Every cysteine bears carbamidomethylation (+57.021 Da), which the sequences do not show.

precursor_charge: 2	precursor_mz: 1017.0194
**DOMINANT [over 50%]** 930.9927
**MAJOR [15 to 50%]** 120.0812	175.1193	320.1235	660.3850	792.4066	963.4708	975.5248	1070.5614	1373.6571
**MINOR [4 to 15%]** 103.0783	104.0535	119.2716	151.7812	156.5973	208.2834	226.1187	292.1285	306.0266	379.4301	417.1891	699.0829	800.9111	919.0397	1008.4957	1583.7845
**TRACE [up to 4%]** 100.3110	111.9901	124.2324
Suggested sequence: GDFIPGLRVDGMDILCVR (strong, 90%)
Modified residues: only the fixed ones | Calculated monoisotopic mass: 2032.0234 Da | Precursor mass error: +0.4 ppm | Matched intensity: 80% | From protein: Pyruvate dehydrogenase E1 component subunit alpha, somatic form, mitochondrial (PDHA1, P08559) | Position in protein: 246-263 | Taxon: Homo sapiens | Precursor neutral mass: 2032.024 Da | Stretches of unproven order: G1-D2, P5-D10, G11-D13, I14-V17
Assigned peaks: 175.1193 (y1); 660.3850 (y5); 963.4708 (y8); 800.9111 (y14^2); 930.9927 (y16^2); 320.1235 (b3); 1070.5614 (b10); 1373.6571 (b13); 417.1891 (y3-17); 1583.7845 (y14-17); 792.4066 (y14-17^2); 292.1285 (a3); 1008.4957 (precursor-17^2); 104.0535 (M immonium); 120.0812 (F immonium)

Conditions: In terms of species, the sample is from Homo sapiens. Experimental condition: run type: fraction series; material: kidney cortex biopsy, pooled; fraction: gel slice 15. Protease for the digest: trypsin. The mass spectrometer was Q Exactive HF.